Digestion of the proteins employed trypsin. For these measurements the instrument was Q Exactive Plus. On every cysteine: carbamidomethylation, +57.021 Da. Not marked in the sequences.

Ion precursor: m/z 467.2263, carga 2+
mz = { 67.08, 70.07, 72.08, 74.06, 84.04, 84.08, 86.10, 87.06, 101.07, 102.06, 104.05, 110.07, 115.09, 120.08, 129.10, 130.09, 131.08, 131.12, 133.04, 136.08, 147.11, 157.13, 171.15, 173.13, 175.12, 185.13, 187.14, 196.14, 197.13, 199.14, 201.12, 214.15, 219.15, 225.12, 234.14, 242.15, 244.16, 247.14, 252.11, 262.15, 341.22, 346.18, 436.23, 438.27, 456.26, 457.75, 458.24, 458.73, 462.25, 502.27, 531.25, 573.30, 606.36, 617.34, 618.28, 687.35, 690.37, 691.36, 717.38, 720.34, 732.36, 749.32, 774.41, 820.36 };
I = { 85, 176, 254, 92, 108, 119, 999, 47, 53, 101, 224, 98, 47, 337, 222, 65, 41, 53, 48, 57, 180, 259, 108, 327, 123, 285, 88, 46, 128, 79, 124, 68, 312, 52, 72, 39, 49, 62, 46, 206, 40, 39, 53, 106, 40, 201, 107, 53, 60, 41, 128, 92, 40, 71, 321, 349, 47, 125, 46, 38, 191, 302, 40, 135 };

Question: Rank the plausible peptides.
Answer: IAMSGPDSR, probability 99%

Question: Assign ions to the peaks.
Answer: 175.12 is y1, 262.15 is y2, 531.25 is y5, 618.28 is y6, 749.32 is y7, 820.36 is y8, 185.13 is b2, 157.13 is a2, 70.07 is immonium P, 86.10 is immonium L/I, 104.05 is immonium M

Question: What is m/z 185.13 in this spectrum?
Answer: The peak at m/z 185.13 belongs to b2, i.e. the first 2 residues (IA), charge 1+.

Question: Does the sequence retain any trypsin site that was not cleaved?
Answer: Missed sites: 0.